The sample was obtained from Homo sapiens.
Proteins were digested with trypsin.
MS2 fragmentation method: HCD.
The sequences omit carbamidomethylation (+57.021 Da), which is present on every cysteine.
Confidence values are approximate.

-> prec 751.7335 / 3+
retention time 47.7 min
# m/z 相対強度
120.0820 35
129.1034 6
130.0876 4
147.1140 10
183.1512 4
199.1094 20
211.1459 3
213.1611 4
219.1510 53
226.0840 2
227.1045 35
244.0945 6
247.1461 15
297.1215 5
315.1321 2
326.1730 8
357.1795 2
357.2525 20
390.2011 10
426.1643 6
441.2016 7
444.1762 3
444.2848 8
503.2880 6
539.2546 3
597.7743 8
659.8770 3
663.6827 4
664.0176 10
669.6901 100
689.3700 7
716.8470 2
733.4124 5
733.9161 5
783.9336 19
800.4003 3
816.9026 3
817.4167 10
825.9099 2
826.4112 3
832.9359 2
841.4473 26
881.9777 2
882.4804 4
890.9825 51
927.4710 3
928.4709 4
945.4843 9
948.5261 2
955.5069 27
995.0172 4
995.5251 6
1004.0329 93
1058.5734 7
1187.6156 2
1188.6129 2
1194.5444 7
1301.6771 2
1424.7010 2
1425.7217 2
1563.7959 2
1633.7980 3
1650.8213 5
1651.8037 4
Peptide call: FVPEVDTFTRTTNSTLSPLK, 99%
Mods: none
Elemental formula: C101H161N25O33
Calculated monoisotopic mass: 2252.1689 Da
Share of listed intensity explained: 78%
Bonds covered: 10 of 19
Protein match: Tektin-2 (TEKT2, Q9UIF3)
Order not fixed by the main ion series: F1-V2, T9-L16, P18-L19
Peak identities: 120.0820 is F immonium, 129.1034 is y1-H2O, 130.0876 is y1-NH3, 147.1140 is y1, 183.1512 is internal PL-CO, 199.1094 is internal PE-CO, 211.1459 is internal PL, 219.1510 is a2, 227.1045 is internal PE, 247.1461 is b2, 326.1730 is internal VPE, 357.2525 is y3, 441.2016 is internal PEVD, 444.2848 is y4, 659.8770 is y12++, 669.6901 is y18+++, 733.4124 is y13++, 733.9161 is y13++ 13C, 783.9336 is y14++, 832.9359 is y15-NH3++, 841.4473 is y15++, 881.9777 is y16-H2O++, 882.4804 is y16-H2O++ 13C, 890.9825 is y16++, 955.5069 is y17++, 995.0172 is y18-H2O++, 995.5251 is y18-NH3++, 1004.0329 is y18++